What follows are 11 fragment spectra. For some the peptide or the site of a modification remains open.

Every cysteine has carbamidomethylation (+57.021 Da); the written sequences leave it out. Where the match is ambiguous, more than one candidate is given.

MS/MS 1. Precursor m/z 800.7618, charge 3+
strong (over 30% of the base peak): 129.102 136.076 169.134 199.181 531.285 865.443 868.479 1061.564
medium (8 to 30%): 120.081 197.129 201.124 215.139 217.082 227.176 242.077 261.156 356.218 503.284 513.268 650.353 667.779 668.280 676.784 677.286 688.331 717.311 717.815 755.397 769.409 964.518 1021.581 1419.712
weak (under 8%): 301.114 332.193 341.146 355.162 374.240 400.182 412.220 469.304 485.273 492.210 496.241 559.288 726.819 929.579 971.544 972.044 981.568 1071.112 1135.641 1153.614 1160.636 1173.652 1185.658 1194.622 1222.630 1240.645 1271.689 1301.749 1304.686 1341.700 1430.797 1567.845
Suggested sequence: LIEIGENVLN[Deamidated]GSVPVSQFEINK (high, 99%)
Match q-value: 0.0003 | Protein's organism: Homo sapiens | Residues whose order the peaks leave open: G5-N7, S16-Q17, N21-K22
Assignments: F immonium at 120.081, y1-H2O at 129.102, internal VP-CO at 169.134, internal VP at 197.129, a2 at 199.181, b2 at 227.176, y2 at 261.156, internal GEN at 301.114, b3 at 356.218, y3 at 374.240, internal GENV at 400.182, internal PVSQ at 412.220, b4 at 469.304, y4-H2O at 485.273, internal SQFE at 492.210, y4 at 503.284, y9++ at 531.285, internal PVSQF at 559.288, y5 at 650.353, internal PVSQFE at 688.331, b7 at 769.409, y7 at 865.443, b8 at 868.479, y8 at 964.518, b9 at 981.568, y9 at 1061.564, b11 at 1153.614, y10 at 1160.636, b12-H2O at 1222.630, b12 at 1240.645, y12 at 1304.686, y13 at 1419.712

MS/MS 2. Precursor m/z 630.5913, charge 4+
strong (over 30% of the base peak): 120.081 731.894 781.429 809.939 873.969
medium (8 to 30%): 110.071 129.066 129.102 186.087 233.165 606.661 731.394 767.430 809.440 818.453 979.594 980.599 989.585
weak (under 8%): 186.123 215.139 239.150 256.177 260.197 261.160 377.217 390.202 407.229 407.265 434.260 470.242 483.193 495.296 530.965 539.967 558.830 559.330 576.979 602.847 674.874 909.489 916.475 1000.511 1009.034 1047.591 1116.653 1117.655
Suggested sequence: FLEIGKFDLSQN[Deamidated]HPLGMAIFLK (low, 60%); else FLEIGKFDLSQ[Deamidated]NHPLGMAIFLK (very low, 20%); else another sequence or form (very low, 20%)
The doubt is over which residue is modified.
Assignments (best match): H immonium at 110.071, F immonium at 120.081, y1-H2O at 129.102, a2 at 233.165, y2 at 260.197, b2 at 261.160, b3 at 390.202, y3 at 407.265, internal PLGMA at 470.242, y9++ at 495.296, y16++ at 916.475, y9 at 989.585, y18++ at 1009.034

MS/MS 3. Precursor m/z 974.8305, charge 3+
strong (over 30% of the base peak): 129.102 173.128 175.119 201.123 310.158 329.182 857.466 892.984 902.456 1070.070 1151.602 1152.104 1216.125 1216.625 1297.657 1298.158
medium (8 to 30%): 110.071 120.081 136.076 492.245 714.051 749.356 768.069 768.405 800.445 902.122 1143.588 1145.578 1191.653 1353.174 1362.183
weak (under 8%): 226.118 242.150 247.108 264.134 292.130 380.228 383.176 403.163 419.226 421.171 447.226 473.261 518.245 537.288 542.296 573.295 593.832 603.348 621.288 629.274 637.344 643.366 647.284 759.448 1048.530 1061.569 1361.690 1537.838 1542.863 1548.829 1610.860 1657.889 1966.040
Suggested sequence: SLQYEYK[Biotin]ANSNLVLQADRSLIDR (fairly high, 90%)
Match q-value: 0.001 | Protein's organism: Homo sapiens | Residues whose order the peaks leave open: S1-L2, S10-L12, A16-D17, S19-D22
Assignments: Y immonium at 136.076, a2 at 173.128, y1 at 175.119, b2 at 201.123, internal LQ at 242.150, internal QY-CO at 264.134, internal QY at 292.130, b3 at 329.182, y6++ at 380.228, internal QYE-H2O at 403.163, internal QYE at 421.171, y8++ at 473.261, b4 at 492.245, internal YK[Biotin] at 518.245, y9++ at 537.288, y10++ at 593.832, y5 at 603.348, b5 at 621.288, internal EYK[Biotin]-H2O at 629.274, y11++ at 643.366, internal EYK[Biotin] at 647.284, y6 at 759.448, y14++ at 800.445, y15++ at 857.466, y16++ at 892.984, y17++ at 1070.070, y18++ at 1151.602, y18++ M+1 at 1152.104, y19++ at 1216.125, y19++ M+1 at 1216.625, y20++ at 1297.657, y20++ M+1 at 1298.158, y21-NH3++ at 1353.174, y21++ at 1361.690, y21++ M+1 at 1362.183

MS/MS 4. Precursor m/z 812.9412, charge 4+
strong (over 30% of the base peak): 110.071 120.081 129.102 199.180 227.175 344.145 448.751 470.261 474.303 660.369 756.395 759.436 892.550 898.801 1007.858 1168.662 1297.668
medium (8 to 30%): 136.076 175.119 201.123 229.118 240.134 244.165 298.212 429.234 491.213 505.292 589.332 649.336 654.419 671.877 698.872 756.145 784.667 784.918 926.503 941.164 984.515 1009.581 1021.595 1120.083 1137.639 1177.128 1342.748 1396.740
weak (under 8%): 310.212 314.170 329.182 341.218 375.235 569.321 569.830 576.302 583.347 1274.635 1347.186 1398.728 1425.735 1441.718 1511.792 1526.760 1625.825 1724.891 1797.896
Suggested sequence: LIAEKVQAERPDTMLGVVCGALHVADVSLR at M+1 (high, 99%)
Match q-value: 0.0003 | Protein's organism: Homo sapiens | Residues whose order the peaks leave open: Q7-R10, P11-V17, G20-A21, S28-L29
Assignments: H immonium at 110.071, y1 at 175.119, a2 at 199.180, internal SL at 201.123, b2 at 227.175, b3 at 298.212, internal IAE at 314.170, internal AEK at 329.182, y3 at 375.235, y8++ at 448.751, y4 at 474.303, y9++ at 505.292, y11++ at 569.321, b10++ at 569.830, y5 at 589.332, y12++ at 649.336, b6 at 654.419, y6 at 660.369, y13++ at 698.872, y28++++ at 756.145, y28++++ M+1 at 756.395, y7 at 759.436, b17++ at 926.503, y26+++ at 941.164, y28+++ at 1007.858, y9 at 1009.581, b21++ at 1120.083, y11 at 1137.639, y12 at 1297.668, y25++ at 1347.186, y13 at 1396.740

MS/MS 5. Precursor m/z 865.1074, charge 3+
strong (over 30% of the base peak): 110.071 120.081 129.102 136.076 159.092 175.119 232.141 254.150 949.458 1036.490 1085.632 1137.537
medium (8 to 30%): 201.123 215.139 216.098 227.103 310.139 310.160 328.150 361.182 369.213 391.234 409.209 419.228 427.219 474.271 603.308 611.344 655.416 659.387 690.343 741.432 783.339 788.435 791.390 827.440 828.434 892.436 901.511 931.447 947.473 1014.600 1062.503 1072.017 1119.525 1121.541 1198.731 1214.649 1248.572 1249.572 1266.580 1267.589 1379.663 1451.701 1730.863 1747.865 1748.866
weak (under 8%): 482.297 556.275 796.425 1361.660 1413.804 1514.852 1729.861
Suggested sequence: ATVFPETVPSLALETSGTTSELEGR at M+1 (high, 99%)
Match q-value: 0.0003 | Protein's organism: Homo sapiens | Residues whose order the peaks leave open: A1-F4, P5-V8, P9-A12
Assignments: F immonium at 120.081, y1 at 175.119, internal TV at 201.123, internal PE at 227.103, y2 at 232.141, b3-H2O at 254.150, internal PET-H2O at 310.139, internal PET at 328.150, y3 at 361.182, internal PSLA at 369.213, a4 at 391.234, b4 at 419.228, internal PETV at 427.219, y4 at 474.271, internal PSLAL at 482.297, y5 at 603.308, y6 at 690.343, y7 at 791.390, y8 at 892.436, y9-H2O at 931.447, y9 at 949.458, y10 at 1036.490, y11-H2O at 1119.525, y11 at 1137.537, y12-H2O at 1248.572, y12-H2O M+1 at 1249.572, y12 at 1266.580, y12 M+1 at 1267.589, y13-H2O at 1361.660, y13 at 1379.663, y17-H2O at 1729.861, y17-H2O M+1 at 1730.863, y17 at 1747.865, y17 M+1 at 1748.866

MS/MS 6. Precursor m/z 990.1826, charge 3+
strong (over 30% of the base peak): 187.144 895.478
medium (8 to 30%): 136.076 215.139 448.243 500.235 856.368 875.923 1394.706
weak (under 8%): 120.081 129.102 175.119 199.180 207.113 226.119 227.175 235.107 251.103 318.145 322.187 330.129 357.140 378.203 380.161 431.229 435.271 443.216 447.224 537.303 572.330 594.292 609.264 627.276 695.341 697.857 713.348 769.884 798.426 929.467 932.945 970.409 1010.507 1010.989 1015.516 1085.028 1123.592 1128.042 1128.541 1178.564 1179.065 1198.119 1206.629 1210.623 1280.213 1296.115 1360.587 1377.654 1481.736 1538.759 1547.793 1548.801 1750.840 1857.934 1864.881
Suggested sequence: IIEEAPATIATPAVFEHMEQCAVKLAK at M+1 (low, 55%); else another sequence or form (low, 45%)
Assignments: F immonium at 120.081, y1-H2O at 129.102, a2 at 199.180, b2 at 227.175, y12-H2O++ at 713.348, y16++ at 929.467, y18++ at 1015.516, y22-NH3++ at 1198.119, y22++ at 1206.629, y16 at 1857.934

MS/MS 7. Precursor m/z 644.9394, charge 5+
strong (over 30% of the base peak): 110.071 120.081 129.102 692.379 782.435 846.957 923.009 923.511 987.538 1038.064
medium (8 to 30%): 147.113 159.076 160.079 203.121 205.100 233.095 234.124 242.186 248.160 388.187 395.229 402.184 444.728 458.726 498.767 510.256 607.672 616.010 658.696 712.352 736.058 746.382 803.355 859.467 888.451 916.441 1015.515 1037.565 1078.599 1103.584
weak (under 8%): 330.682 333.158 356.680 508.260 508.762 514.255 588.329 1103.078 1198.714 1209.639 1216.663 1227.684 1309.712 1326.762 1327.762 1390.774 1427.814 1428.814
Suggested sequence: NFRPQCLVMTGAPNSRPALLHLVHDFTK at M+1 (fairly high, 90%)
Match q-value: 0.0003 | Protein's organism: Homo sapiens | Residues whose order the peaks leave open: N1-C6, T10-A12, P13-R16, P17-L20, V23-H24
Assignments: H immonium at 110.071, F immonium at 120.081, y1-H2O at 129.102, y1 at 147.113, a2 at 234.124, y2 at 248.160, y3 at 395.229, b6++ at 402.184, b7++ at 458.726, y8++ at 498.767, b8++ at 508.260, b8++ M+1 at 508.762, y4 at 510.256, y6 at 746.382, b6 at 803.355, y7 at 859.467, a7 at 888.451, b7 at 916.441, y16++ at 923.009, y16++ M+1 at 923.511, b8 at 1015.515, y19++ at 1037.565, y19++ M+1 at 1038.064, y20++ at 1103.078, y20++ M+1 at 1103.584, y12 at 1390.774

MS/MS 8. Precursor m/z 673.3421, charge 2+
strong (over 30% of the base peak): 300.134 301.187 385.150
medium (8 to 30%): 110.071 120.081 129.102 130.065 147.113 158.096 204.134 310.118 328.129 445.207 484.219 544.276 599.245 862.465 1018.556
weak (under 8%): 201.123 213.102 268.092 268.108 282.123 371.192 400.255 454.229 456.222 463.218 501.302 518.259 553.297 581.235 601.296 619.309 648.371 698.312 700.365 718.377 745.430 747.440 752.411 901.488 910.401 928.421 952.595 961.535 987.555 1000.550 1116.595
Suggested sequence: [Delta:H(2)C(2)]-DWGVDVFTVPGK (fairly high, 85%); else another sequence or form (very low, 15%)
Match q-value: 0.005 | Protein's organism: Escherichia coli | Residues whose order the peaks leave open: D1-W2
Assignments: F immonium at 120.081, y1-H2O at 129.102, y1 at 147.113, internal TV at 201.123, y2 at 204.134, a2 at 300.134, y3 at 301.187, b2-H2O at 310.118, b2 at 328.129, internal GVDV at 371.192, b3 at 385.150, y4 at 400.255, a4 at 456.222, internal DVFT at 463.218, b4 at 484.219, y5 at 501.302, b5-H2O at 581.235, b5 at 599.245, y6 at 648.371, b6 at 698.312, y7 at 747.440, y8 at 862.465, b8-H2O at 928.421, y9 at 961.535, y10-H2O at 1000.550, y10 at 1018.556

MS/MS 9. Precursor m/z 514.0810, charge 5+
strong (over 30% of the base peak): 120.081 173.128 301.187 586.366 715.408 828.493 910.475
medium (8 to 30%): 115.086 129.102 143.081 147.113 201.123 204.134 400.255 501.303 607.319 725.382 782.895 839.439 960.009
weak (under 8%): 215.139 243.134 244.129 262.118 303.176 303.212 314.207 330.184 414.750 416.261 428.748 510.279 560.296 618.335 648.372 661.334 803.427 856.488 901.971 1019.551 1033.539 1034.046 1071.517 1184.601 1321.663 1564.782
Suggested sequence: AAIN[Deamidated]KHIQTLRDWGVDVFTVPGK (medium, 65%); else AAINKHIQ[Deamidated]TLRDWGVDVFTVPGK (very low, 15%); else another sequence or form (very low, 20%)
The doubt is over which residue is modified.
Assignments (best match): a2 at 115.086, F immonium at 120.081, y1-H2O at 129.102, b2 at 143.081, y1 at 147.113, internal TV-CO at 173.128, internal TV at 201.123, y2 at 204.134, internal TL at 215.139, internal N[Deamidated]K at 244.129, y3 at 301.187, y4 at 400.255, y5 at 501.303, b16+++ at 607.319, b6-H2O at 618.335, y6 at 648.372, b14++ at 803.427, b16++ at 910.475, b17++ at 960.009, b18++ at 1033.539, b18++ M+1 at 1034.046

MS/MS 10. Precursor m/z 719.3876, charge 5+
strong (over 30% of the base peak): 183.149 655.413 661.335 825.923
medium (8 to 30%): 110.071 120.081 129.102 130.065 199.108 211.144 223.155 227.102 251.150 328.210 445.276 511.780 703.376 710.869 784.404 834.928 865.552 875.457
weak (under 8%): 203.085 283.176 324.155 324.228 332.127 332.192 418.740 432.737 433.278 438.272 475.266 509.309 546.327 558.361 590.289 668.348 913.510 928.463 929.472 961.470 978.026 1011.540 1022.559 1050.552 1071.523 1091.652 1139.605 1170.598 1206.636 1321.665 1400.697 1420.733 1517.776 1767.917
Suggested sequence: HIQTLRDWGVDVFTVPGKGYSLPEPIQ[Deamidated]LLNAK (fairly high, 90%)
Protein's organism: Escherichia coli | Residues whose order the peaks leave open: H1-I2, Q3-D7, G9-V10, P16-Q27, N30-K32
Assignments: H immonium at 110.071, F immonium at 120.081, y1-H2O at 129.102, a2 at 223.155, b2 at 251.150, internal PGK at 283.176, internal PEP at 324.155, y3 at 332.192, b7++ at 432.737, y4 at 445.276, y5 at 558.361, internal PGKGYS at 590.289, b11++ at 661.335, b12++ at 710.869, b13++ at 784.404, b14-H2O++ at 825.923, b14++ at 834.928, b15-H2O++ at 875.457, y17++ at 913.510, a8 at 1022.559, b8 at 1050.552, b21-NH3++ at 1170.598, b10 at 1206.636, b11 at 1321.665, b12 at 1420.733, b15 at 1767.917

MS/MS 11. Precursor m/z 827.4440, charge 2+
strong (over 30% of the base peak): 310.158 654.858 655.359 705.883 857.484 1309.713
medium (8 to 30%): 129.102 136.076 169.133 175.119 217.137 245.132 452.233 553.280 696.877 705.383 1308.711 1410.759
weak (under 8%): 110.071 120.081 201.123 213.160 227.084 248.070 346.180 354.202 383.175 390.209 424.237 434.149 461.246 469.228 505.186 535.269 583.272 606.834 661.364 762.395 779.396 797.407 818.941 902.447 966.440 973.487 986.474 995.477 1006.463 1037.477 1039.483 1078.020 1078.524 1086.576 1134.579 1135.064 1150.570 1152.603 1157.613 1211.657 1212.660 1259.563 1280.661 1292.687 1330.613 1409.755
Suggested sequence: LMTPK[Biotin]PVSIATNR (fairly high, 90%)
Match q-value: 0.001 | Protein's organism: Homo sapiens | Residues whose order the peaks leave open: L1-M2, P6-V7, S8-I9, T11-N12
Assignments: y1 at 175.119, a2 at 217.137, b2 at 245.132, b3 at 346.180, y3 at 390.209, y4 at 461.246, internal TPK[Biotin]-H2O at 535.269, internal TPK[Biotin] at 553.280, y10++ at 654.858, y6 at 661.364, y11++ at 705.383, y12-NH3++ at 762.395, b5-H2O at 779.396, b5 at 797.407, y8 at 857.484, y9 at 1211.657, y10 at 1308.711, y11 at 1409.755

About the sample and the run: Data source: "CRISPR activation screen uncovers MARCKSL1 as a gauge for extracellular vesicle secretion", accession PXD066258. The sample was sourced from Homo sapiens. The study asks how cells balance plasma membrane budding and late endosome fusion in extracellular vesicle release, following up a CRISPRa screen that identified MARCKSL1 as a regulator of CD63 surface display. These runs are gel bands from TurboID proximity biotinylation pull-downs used to find MARCKSL1 interaction partners in human cells. The sample was digested using trypsin. Dissociation method: HCD.